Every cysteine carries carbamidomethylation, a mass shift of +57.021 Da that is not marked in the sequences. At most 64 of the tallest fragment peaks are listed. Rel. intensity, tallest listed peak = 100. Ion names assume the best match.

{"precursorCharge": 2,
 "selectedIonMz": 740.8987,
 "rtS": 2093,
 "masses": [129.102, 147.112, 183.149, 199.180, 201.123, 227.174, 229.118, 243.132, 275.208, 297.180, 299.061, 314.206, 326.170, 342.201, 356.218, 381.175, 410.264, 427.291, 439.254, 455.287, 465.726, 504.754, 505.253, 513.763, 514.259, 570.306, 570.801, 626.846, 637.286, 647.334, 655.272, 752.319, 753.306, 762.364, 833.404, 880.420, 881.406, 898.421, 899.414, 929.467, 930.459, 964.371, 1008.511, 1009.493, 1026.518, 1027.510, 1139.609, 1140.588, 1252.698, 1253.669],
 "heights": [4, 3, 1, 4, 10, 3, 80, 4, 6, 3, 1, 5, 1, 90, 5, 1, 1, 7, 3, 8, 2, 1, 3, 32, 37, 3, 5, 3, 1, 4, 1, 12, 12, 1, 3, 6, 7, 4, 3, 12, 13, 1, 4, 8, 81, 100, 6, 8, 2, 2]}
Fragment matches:
147.11 y1 +K
275.21 y2 +K
647.33 y5 +QED
929.47 y8 +PAN
1026.52 y9 +P
513.76 y9^2
1139.61 y10 +L
570.31 y10^2
1252.70 y11 +I
626.85 y11^2
229.12 b2 +VE
342.20 b3 +I
455.29 b4 +L
129.10 y1-18
1008.51 y9-18
1009.49 y9-17
504.75 y9-18^2
505.25 y9-17^2
201.12 a2
314.21 a3
427.29 a4
199.18 int IL-28
227.17 int IL
243.13 int EI
356.22 int EIL
Best match: VEILPPANQEDKK
Match probability: 0.90
Mods: none | Elemental formula: C65H109N17O22 | Matched intensity: 63% | Bond coverage: 7 of 12 | Source protein: Nucleoplasmin-2 (NPM2, Q86SE8) | Residues: 62-74 | Species: Homo sapiens | Order not shown by the fragments: V1-E2, P6-N8, Q9-D11

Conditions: The sample material stems from Homo sapiens. The protease here was trypsin. Precursors were fragmented using HCD.